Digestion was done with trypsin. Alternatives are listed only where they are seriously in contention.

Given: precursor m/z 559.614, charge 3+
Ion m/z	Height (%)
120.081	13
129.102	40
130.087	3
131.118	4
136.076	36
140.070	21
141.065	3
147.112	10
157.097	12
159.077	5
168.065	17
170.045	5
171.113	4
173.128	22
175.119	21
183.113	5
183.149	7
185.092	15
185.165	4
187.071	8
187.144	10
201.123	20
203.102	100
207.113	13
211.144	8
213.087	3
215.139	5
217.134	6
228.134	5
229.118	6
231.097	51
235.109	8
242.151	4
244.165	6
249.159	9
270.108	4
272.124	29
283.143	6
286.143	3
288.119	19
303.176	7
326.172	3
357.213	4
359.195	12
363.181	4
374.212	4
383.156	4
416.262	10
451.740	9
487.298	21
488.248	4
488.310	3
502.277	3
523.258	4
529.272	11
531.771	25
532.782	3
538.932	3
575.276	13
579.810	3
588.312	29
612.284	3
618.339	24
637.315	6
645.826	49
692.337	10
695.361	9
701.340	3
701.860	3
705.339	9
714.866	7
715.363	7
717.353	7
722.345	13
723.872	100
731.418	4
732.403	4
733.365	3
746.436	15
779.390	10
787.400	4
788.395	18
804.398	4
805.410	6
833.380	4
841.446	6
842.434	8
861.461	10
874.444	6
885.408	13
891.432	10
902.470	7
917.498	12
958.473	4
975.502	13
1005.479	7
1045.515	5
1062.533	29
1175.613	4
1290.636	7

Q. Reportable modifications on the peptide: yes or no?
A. No.

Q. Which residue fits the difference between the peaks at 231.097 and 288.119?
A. The peaks are 57.022 apart, matching glycine (G) with residue mass 57.021.

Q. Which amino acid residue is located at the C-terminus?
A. Arginine [R].

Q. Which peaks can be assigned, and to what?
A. y1 = 175.119, y2 = 303.176, y3 = 416.262, y4 = 487.298, y5 = 618.339, y6 = 746.436, y7 = 861.461, y8 = 975.502, y9 = 1062.533, y9++ = 531.771, y10 = 1175.613, y10++ = 588.312, y11 = 1290.636, y11++ = 645.826, y12++ = 695.361, y13++ = 723.872, y14++ = 788.395, b2 = 231.097, b3 = 288.119, y8-NH3 = 958.473, y9-NH3 = 1045.515, y9-NH3++ = 523.258, y11-NH3++ = 637.315, y13-H2O++ = 714.866, y13-NH3++ = 715.363, y14-H2O++ = 779.390, b2-H2O = 213.087, b3-H2O = 270.108, a2 = 203.102, GV-CO internal = 129.102, GV internal = 157.097, EG-CO internal = 159.077, LS-CO internal = 173.128, LS-H2O internal = 183.113, EG internal = 187.071, LS internal = 201.123, DL internal = 229.118, LQ internal = 242.151, GVD internal = 272.124

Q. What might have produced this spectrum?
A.
#1 TEGVDLSNDKMALQR (confidence 99%)

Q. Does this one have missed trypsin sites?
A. The sequence shows 1: after K10.

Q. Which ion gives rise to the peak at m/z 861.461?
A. It is y7 at m/z 861.461: the last 7 residues (DKMALQR), charge 1+.

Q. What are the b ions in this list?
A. b2 and b3.

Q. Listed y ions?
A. y1, y2, y3, y4, y5, y6, y7, y8, y9, y10, y11, y12, y13 and y14.